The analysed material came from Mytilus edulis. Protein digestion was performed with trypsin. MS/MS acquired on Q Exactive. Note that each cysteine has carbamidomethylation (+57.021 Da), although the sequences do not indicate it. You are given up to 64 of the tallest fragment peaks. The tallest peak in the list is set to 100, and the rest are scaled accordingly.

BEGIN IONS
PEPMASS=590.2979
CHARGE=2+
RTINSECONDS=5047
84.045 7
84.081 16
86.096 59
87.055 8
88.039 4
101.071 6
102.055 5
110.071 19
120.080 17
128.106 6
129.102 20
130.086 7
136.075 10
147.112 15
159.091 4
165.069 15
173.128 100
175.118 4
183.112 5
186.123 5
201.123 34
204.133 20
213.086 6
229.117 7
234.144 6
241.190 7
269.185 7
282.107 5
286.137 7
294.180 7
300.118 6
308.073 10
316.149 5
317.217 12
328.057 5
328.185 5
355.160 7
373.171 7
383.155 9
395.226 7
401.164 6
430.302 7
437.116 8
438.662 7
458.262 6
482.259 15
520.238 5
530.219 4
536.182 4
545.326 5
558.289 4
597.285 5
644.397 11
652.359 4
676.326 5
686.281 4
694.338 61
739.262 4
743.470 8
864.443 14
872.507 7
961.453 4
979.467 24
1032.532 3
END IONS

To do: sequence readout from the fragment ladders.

Converting the precursor at m/z 590.2979 (2+) to neutral mass gives 1178.581 Da.

The y series is read from the C-terminus and starts from water plus a proton (19.018):
y1 147.112: +128.094 = K
y2 204.133: +57.021 = G
y3 317.217: +113.084 = L/I
y4 430.302: +113.085 = L/I
y5 545.326: +115.024 = D
y6 644.397: +99.071 = V
y7 743.470: +99.073 = V
y8 872.507: +129.037 = E
y9 1032.532: +160.025 = C(+57.02)
From the last y ion to the whole peptide (MH+): 147.06 = M(+15.99)

Stepping through the b ions from the N-terminus, beginning from a proton (1.007):
b2 308.073: +307.066 = a gap, perhaps C(+57.02) + M(+15.99)
b3 437.116: +129.043 = E
b4 536.182: +99.066 = V

Matched to M(+15.99)CEVVDILGK, 1178.568 Da calc. The mass differences alone cannot distinguish L from I.

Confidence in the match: high, 90%
Fragment matches:
84.045,immonium E-H2O
84.081,immonium K-NH3
86.096,immonium L/I
88.039,immonium D
102.055,immonium E
129.102,y1-H2O
130.086,y1-NH3
147.112,y1
186.123,y2-H2O
204.133,y2
308.073,b2
317.217,y3
328.185,int(EVV)
430.302,y4
437.116,b3
536.182,b4
545.326,y5
558.289,prec-CH4SO^2
644.397,y6
686.281,b6-CH4SO
743.470,y7
872.507,y8
1032.532,y9